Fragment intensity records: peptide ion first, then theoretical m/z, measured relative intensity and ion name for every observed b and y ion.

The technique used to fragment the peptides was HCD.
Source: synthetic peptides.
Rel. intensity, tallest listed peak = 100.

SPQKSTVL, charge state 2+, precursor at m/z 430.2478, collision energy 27
132.102 / 100 = y1, 185.092 / 11 = b2, 364.701 / 16 = b7^2
386.732 / 58 = y7^2, 528.278 / 15 = b5, 629.325 / 46 = b6
675.404 / 15 = y6, 728.394 / 25 = b7

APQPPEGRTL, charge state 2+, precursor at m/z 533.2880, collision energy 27
132.102 / 1 = y1, 169.097 / 7 = b2, 233.150 / 1 = y2
297.156 / 13 = b3, 336.687 / 10 = y6^2, 385.214 / 45 = y7^2
389.251 / 1 = y3, 394.208 / 3 = b4, 417.217 / 1 = b8^2
446.272 / 5 = y4, 449.243 / 3 = y8^2, 467.741 / 1 = b9^2
491.261 / 1 = b5, 497.769 / 18 = y9^2, 575.315 / 2 = y5
620.304 / 1 = b6, 672.367 / 20 = y6, 769.420 / 100 = y7
897.479 / 11 = y8, 994.532 / 1 = y9

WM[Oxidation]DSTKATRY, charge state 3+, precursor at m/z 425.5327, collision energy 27
182.081 / 2 = y1, 255.637 / 1 = y4^2, 319.685 / 5 = y5^2
334.122 / 2 = b2, 338.182 / 3 = y2, 370.208 / 3 = y6^2
413.725 / 17 = y7^2, 439.230 / 16 = y3, 449.149 / 1 = b3
471.238 / 21 = y8^2, 510.267 / 54 = y4, 536.181 / 1 = b4
544.756 / 100 = y9^2, 637.229 / 1 = b5, 638.362 / 9 = y5
739.410 / 4 = y6, 826.442 / 4 = y7, 941.469 / 2 = y8

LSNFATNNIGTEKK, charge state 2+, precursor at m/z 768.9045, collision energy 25
147.113 / 13 = y1, 201.123 / 4 = b2, 275.208 / 30 = y2
315.166 / 27 = b3, 404.250 / 8 = y3, 462.235 / 26 = b4
533.272 / 18 = b5, 538.291 / 8 = y10^2, 562.320 / 32 = y5
611.825 / 21 = y11^2, 668.846 / 93 = y12^2, 675.404 / 12 = y6
712.362 / 69 = y13^2, 789.446 / 18 = y7, 903.489 / 32 = y8
975.489 / 13 = b9, 1004.537 / 100 = y9, 1075.574 / 97 = y10
1222.643 / 28 = y11, 1262.601 / 9 = b12, 1336.686 / 11 = y12

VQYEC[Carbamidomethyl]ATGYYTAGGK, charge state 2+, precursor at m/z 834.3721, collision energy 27
147.113 / 2 = y1, 204.134 / 4 = y2, 228.134 / 100 = b2
261.156 / 14 = y3, 332.193 / 12 = y4, 391.198 / 21 = b3
433.241 / 19 = y5, 520.240 / 10 = b4, 574.756 / 8 = y11^2
596.304 / 21 = y6, 639.277 / 2 = y12^2, 680.271 / 3 = b5
720.809 / 12 = y13^2, 751.308 / 4 = b6, 759.367 / 9 = y7
784.838 / 5 = y14^2, 816.389 / 40 = y8, 852.356 / 2 = b7
909.377 / 1 = b8, 917.436 / 44 = y9, 988.473 / 35 = y10
1072.440 / 2 = b9, 1148.504 / 55 = y11, 1235.504 / 1 = b10
1277.547 / 40 = y12, 1336.551 / 1 = b11, 1407.589 / 1 = b12
1440.610 / 90 = y13

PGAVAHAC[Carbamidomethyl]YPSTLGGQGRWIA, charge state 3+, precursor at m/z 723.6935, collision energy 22
155.081 / 1 = b2, 203.139 / 9 = y2, 226.119 / 3 = b3
325.187 / 1 = b4, 365.703 / 1 = y6^2, 382.679 / 6 = b8^2
389.218 / 4 = y3, 394.214 / 3 = y7^2, 396.224 / 1 = b5
422.725 / 6 = y8^2, 464.211 / 17 = b9^2, 479.267 / 11 = y9^2
512.737 / 8 = b10^2, 529.791 / 4 = y10^2, 533.283 / 4 = b6
545.319 / 3 = y4, 556.253 / 13 = b11^2, 602.341 / 20 = y5
604.320 / 1 = b7, 606.777 / 33 = b12^2, 621.833 / 26 = y12^2
663.319 / 41 = b13^2, 691.830 / 32 = b14^2, 703.365 / 4 = y13^2
720.340 / 10 = b15^2, 730.399 / 9 = y6, 764.351 / 6 = b8
783.380 / 1 = y14^2, 784.370 / 15 = b16^2, 787.421 / 28 = y7
812.880 / 1 = b17^2, 818.899 / 1 = y15^2, 844.442 / 100 = y8
887.428 / 3 = y16^2, 890.931 / 18 = b18^2, 922.947 / 2 = y17^2
927.414 / 24 = b9, 957.526 / 18 = y9, 983.971 / 55 = b19^2
1007.999 / 1 = y19^2, 1036.510 / 4 = y20^2, 1040.513 / 5 = b20^2
1058.574 / 8 = y10, 1111.499 / 5 = b11, 1145.606 / 4 = y11
1212.547 / 7 = b12, 1242.659 / 7 = y12, 1325.631 / 2 = b13

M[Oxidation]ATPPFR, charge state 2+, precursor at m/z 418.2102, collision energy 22
175.119 / 4 = y1, 219.080 / 58 = b2, 258.650 / 12 = y4^2
309.174 / 3 = y5^2, 320.127 / 22 = b3, 322.187 / 2 = y2
419.240 / 10 = y3, 516.293 / 100 = y4, 617.341 / 39 = y5
688.378 / 9 = y6

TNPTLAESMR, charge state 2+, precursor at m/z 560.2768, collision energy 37
175.119 / 13 = y1, 216.098 / 31 = b2, 306.159 / 3 = y2
313.151 / 1 = b3, 353.681 / 1 = y6^2, 393.191 / 22 = y3
414.198 / 1 = b4, 452.731 / 15 = y8^2, 522.234 / 20 = y4
593.271 / 62 = y5, 706.355 / 69 = y6, 807.403 / 60 = y7
904.456 / 100 = y8, 1018.499 / 1 = y9

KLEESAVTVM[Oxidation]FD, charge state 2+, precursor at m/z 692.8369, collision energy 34
134.045 / 10 = y1, 242.186 / 8 = b2, 281.113 / 100 = y2
371.229 / 11 = b3, 379.208 / 2 = b7^2, 428.149 / 60 = y3
429.732 / 15 = b8^2, 479.266 / 4 = b9^2, 500.271 / 12 = b4
527.217 / 5 = y4, 552.784 / 5 = b10^2, 587.304 / 8 = b5
658.341 / 26 = b6, 757.409 / 42 = b7, 858.457 / 38 = b8
957.525 / 31 = b9, 1104.561 / 13 = b10